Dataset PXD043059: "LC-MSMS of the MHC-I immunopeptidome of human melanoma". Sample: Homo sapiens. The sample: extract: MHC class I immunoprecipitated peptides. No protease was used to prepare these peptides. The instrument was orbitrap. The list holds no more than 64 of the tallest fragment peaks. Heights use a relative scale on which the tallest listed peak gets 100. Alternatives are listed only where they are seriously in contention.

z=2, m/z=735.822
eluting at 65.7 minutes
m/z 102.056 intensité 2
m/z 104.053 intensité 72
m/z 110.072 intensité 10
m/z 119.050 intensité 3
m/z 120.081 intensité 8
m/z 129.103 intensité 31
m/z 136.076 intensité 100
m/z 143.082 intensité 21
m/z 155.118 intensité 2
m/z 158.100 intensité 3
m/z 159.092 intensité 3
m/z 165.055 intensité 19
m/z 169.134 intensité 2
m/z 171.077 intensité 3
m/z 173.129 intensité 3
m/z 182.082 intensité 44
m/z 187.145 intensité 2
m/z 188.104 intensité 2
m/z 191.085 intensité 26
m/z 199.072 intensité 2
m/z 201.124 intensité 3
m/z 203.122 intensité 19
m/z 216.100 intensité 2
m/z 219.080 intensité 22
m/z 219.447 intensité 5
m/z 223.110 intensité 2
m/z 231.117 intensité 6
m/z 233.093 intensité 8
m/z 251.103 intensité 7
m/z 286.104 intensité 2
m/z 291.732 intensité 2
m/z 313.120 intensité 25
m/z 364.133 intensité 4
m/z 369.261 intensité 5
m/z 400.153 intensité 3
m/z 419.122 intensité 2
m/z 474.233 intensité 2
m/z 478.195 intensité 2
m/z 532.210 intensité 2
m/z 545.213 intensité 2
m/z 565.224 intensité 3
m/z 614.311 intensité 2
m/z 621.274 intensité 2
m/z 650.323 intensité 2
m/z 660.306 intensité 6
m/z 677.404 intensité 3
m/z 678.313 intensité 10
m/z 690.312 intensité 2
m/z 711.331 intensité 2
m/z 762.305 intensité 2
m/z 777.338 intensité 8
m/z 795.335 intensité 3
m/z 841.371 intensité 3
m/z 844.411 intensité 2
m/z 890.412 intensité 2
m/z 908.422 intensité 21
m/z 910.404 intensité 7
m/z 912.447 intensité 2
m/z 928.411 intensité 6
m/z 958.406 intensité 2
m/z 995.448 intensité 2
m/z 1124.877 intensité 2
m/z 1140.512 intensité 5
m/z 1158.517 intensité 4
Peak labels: {"y1": 182.082, "y2": 313.120, "y3": 400.153, "b2": 231.117, "b4": 474.233, "b5": 621.274, "b7": 795.335, "b8": 908.422, "b10": 1158.517, "y4-H2O": 545.213, "b8-H2O": 890.412, "b10-H2O": 1140.512, "a2": 203.122, "int(SI-CO)": 173.129, "int(SM-CO)": 191.085, "int(SI)": 201.124, "int(SM)": 219.080, "int(YS-H2O)": 233.093, "int(YS)": 251.103, "int(KDM(+15.99)S)": 478.195, "M immonium": 104.053, "Y immonium": 136.076}
Assignment: MVKDM(+15.99)SSIYSMY (high)
Mods: oxidation on M5 | Molecular formula: C63H99N13O21S3 | Explained intensity: 65% | Backbone bonds with an ion: 8 of 11 | Protein match: Small subunit processome component 20 homolog (UTP20, O75691) | Location: 163-174 | Species: Homo sapiens | Order taken from the database: M1-V2, K3-D4